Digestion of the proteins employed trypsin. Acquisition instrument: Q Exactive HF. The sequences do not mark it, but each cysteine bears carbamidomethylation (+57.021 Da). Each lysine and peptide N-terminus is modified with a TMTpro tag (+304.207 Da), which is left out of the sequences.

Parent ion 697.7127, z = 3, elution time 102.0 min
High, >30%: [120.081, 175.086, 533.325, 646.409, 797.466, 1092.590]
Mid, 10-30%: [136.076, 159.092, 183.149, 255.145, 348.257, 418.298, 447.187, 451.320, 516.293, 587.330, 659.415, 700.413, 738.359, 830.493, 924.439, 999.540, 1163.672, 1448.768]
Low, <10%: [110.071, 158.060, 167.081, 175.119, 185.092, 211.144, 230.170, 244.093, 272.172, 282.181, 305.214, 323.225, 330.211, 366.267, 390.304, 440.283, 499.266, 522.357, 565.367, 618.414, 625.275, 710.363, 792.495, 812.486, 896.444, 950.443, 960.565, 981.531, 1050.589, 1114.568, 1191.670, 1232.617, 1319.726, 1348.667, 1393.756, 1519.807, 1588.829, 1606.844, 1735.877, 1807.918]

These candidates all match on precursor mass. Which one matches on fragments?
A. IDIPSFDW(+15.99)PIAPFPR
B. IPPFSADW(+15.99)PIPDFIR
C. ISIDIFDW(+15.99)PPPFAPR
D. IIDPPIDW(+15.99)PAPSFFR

The answer is A.

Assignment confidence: fairly confident, 90%
Matched peaks: 120.081: immonium F | 159.092: immonium W | 167.081: PS-H2O internal | 175.119: y1 | 183.149: IP-CO internal | 185.092: PS internal | 211.144: IP internal | 255.145: y2-NH3 | 272.172: y2 | 282.181: PIA internal | 305.214: intact tag | 390.304: a1 | 418.298: b1 | 447.187: PSFD internal | 499.266: y4-NH3 | 516.293: y4 | 533.325: b2 | 587.330: y5 | 618.414: a3 | 646.409: b3 | 700.413: y6 | 797.466: y7 | 812.486: b5-H2O | 830.493: b5 | 999.540: y8 | 1092.590: b7 | 1114.568: y9 | 1348.667: y11